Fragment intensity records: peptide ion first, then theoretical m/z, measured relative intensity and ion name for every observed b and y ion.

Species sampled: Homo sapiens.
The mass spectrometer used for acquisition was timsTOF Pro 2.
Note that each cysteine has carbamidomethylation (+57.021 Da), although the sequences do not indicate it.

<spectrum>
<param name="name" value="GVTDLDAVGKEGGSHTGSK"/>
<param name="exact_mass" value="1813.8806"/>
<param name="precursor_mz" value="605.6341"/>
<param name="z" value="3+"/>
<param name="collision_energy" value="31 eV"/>
<Mz>258.145 291.166 373.172 392.214 430.199 486.256 494.246 522.757 571.788 572.291 600.299 601.283 607.810 616.305 665.323 672.320 673.326 712.344 721.865 730.348 762.868 771.388 779.379 829.903 834.895 859.390 987.485 1044.507 1143.575 1199.590 1214.612</Mz>
<int>8 11 7 8 9 7 10 14 6 11 15 8 17 7 22 11 5 7 35 4 11 8 39 100 5 7 7 16 6 2 4</int>
<ion>"b3" "y3" "b4" "y4" "y9²⁺" "b5" "y10²⁺" "y11²⁺" "b12²⁺" "y12²⁺" "b13²⁺" "b6" "y13²⁺" "y6" "y14²⁺" "b7" "y7" "b15²⁺" "y15²⁺" "y8" "b16²⁺" "b8" "y16²⁺" "y17²⁺" "b18²⁺" "y9" "y10" "y11" "y12" "b13" "y13"</ion>
</spectrum>

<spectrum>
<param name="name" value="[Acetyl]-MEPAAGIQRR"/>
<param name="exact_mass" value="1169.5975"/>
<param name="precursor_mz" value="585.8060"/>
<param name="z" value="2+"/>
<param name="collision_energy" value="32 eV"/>
<Mz>542.228 572.363 599.249 629.384 700.421 712.333 771.458 868.511 996.493 997.554</Mz>
<int>14 94 80 69 100 43 89 76 50 71</int>
<ion>"b5" "y4" "b6" "y5" "y6" "b7" "y7" "y8" "b9" "y9"</ion>
</spectrum>

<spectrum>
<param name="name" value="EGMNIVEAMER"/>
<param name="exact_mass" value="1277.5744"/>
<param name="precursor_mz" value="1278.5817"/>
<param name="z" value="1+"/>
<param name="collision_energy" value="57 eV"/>
<Mz>432.155 506.239 545.239 773.350 844.387 847.434 1104.470</Mz>
<int>84 78 54 70 18 100 84</int>
<ion>"b4" "y4" "b5" "b7" "b8" "y7" "b10"</ion>
</spectrum>

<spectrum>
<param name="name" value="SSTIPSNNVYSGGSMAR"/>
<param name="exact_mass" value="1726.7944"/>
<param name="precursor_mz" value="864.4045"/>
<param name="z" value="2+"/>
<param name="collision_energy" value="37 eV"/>
<Mz>276.119 389.203 486.256 521.250 578.271 665.304 801.374 828.367 900.442 927.435 1041.478 1063.505 1150.537 1155.521 1242.553 1339.606</Mz>
<int>76 78 66 81 87 79 76 51 100 99 50 51 84 79 50 38</int>
<ion>"b3" "b4" "b5" "y5" "y6" "y7" "b8" "y8" "b9" "y9" "y10" "b10" "b11" "y11" "y12" "y13"</ion>
</spectrum>